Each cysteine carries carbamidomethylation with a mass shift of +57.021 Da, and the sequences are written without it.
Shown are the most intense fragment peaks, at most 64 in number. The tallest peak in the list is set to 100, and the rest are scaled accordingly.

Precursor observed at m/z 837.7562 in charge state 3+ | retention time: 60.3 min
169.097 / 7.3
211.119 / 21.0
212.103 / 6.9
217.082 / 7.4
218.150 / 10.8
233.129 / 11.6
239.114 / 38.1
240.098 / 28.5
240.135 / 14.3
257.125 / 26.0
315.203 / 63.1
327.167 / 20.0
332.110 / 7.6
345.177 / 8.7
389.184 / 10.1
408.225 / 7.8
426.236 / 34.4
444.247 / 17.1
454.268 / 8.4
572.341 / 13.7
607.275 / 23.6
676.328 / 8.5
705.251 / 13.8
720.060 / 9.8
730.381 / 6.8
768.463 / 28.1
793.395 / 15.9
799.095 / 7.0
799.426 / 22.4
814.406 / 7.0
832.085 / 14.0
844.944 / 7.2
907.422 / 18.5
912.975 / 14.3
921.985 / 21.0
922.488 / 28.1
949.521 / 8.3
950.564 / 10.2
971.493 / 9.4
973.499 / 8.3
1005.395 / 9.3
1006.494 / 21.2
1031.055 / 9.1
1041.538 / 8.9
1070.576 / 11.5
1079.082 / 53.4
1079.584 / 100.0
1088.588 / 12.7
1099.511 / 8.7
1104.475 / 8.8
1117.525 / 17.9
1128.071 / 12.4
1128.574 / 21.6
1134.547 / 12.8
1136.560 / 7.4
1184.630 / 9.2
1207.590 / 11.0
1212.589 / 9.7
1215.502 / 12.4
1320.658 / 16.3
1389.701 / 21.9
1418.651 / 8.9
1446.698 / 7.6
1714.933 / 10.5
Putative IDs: {"QQPYQMRPSLYALS(ph)PVKEPAK": "strong"}
Modified residues: phosphorylation on S14 | Elemental formula: C110H176N29O34PS | Mass error: +3.0 ppm | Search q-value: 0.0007 | From protein: Synaptopodin (Synpo, Q8CC35) | Position in protein: 792-812 | Order not shown by the fragments: P3-S14, P15-V16, A20-K21
Identified fragments:
* 218.150 = y2
* 239.114 = b2-H2O
* 240.098 = b2-NH3
* 257.125 = b2
* 315.203 = y3
* 389.184 = int(QPY)
* 426.236 = y4-H2O
* 444.247 = y4
* 454.268 = int(PVKE)
* 572.341 = y5
* 676.328 = int(PYQMR)
* 768.463 = y7
* 832.085 = prec-NH3^3+
* 950.564 = y9-H3PO4
* 1079.082 = y19-H3PO4^2+
* 1079.584 = y19-H3PO4^2+ isotope
* 1128.071 = y19^2+
* 1128.574 = y19^2+ isotope
* 1212.589 = b10-NH3
* 1446.698 = b12-NH3

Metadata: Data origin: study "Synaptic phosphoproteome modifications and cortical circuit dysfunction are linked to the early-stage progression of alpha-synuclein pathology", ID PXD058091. Species: Mus musculus. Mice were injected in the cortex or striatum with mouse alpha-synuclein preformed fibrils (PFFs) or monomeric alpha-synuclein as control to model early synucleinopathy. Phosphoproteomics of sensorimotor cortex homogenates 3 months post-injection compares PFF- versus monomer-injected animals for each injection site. Recorded for this sample: strain: C57; material: sensorimotor cortex homogenate; treatment: monomeric alpha-synuclein (control); time: 3 months post-injection; extract: phosphopeptide enrichment (PolyMAC). The digest was prepared with trypsin. Instrument: Orbitrap Fusion Lumos (fragmentation by HCD).